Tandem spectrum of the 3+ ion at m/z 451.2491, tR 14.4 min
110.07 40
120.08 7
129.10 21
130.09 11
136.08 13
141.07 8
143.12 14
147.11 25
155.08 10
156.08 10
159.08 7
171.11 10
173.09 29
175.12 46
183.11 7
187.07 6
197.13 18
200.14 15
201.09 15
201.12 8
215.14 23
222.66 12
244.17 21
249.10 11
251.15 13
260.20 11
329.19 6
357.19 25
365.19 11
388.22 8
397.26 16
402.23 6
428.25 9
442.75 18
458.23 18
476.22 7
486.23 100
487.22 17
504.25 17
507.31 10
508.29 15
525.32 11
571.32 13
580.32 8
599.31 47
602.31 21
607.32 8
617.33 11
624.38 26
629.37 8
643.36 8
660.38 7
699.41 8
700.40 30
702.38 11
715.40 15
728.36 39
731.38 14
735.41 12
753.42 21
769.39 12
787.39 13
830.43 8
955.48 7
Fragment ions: 110.07 = imm(H); 129.10 = y1-H2O; 130.09 = y1-NH3; 147.11 = y1; 260.20 = y2; 329.19 = a3; 357.19 = b3; 365.19 = VQH internal; 397.26 = y3; 458.23 = a4; 486.23 = b4; 507.31 = y4-H2O; 508.29 = y4-NH3; 525.32 = y4; 571.32 = a5; 599.31 = b5; 624.38 = y5; 728.36 = b6; 735.41 = y6-H2O; 753.42 = y6; 955.48 = b8
Proposed sequence: REAELEVQHLK (99%)
Modifications: none
Formula: C58H98N18O19
Theoretical neutral mass: 1350.7256 Da
Share of listed intensity explained: 46%
Bonds covered: 8 of 10
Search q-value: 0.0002
Residues the ladder does not order: R1-A3

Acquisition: The biological material was derived from Bos taurus. Conditions of this sample: strain: Holstein; material: rumen epithelium. The protease used was trypsin. The peptide ions were fragmented by HCD; the mass spectrometer was Q Exactive HF.